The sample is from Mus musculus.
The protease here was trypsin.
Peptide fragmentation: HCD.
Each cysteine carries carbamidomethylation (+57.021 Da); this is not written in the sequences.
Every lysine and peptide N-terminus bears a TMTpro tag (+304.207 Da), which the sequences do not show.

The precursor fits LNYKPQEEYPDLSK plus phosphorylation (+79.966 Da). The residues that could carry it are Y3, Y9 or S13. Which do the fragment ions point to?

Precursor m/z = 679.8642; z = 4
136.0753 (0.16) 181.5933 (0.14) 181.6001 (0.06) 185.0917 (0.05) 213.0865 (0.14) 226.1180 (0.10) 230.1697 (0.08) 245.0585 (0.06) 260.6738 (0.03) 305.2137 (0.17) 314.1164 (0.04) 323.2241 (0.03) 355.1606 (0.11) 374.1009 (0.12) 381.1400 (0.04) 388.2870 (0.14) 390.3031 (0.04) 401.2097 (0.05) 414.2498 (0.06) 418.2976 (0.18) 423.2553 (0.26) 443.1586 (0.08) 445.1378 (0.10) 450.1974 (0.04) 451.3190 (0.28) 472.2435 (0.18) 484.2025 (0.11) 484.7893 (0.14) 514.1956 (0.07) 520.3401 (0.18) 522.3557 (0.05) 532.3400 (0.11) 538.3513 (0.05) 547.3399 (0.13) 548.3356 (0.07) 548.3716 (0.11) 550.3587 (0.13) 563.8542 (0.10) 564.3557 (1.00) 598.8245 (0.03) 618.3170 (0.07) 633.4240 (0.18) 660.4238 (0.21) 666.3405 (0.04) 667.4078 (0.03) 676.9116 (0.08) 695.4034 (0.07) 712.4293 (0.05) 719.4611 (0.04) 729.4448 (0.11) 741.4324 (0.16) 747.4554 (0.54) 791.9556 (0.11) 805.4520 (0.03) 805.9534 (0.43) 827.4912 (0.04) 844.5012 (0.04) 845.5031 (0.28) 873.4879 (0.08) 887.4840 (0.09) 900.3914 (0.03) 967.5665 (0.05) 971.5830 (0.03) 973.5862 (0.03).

The peptide is LNYKPQEEYPDLS[Phospho]K; the site is S13. The modification must be on S13, not on Y9, to fit y5^2 at 472.2435, y2 at 618.3170 and b9^2 at 887.4840. Supporting ion data: y5^2 at 472.2435, b4^2 at 564.3557 and b8^2 at 805.9534. Fit: S13, not Y3.

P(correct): 99%
Assigned peaks: 564.3557 [b4^2], 805.9534 [b8^2], 451.3190 [y1], 845.5031 [y5-H3PO4], 423.2553 [y5-H3PO4^2], 472.2435 [y5^2], 633.4240 [y3-H3PO4], 418.2976 [b1], 520.3401 [y2-H3PO4], 305.2137 [intact tag], 136.0753 [Y immonium], 741.4324 [b7^2], 213.0865 [internal-PD], 484.2025 [internal-PQEE], 355.1606 [internal-PQE], 532.3400 [b2], 226.1180 [internal-PQ], 887.4840 [b9^2], 676.9116 [b6^2], 695.4034 [b3], 618.3170 [y2], 185.0917 [internal-PD-CO], 390.3031 [a1], 667.4078 [a3], 260.6738 [y2-H3PO4^2]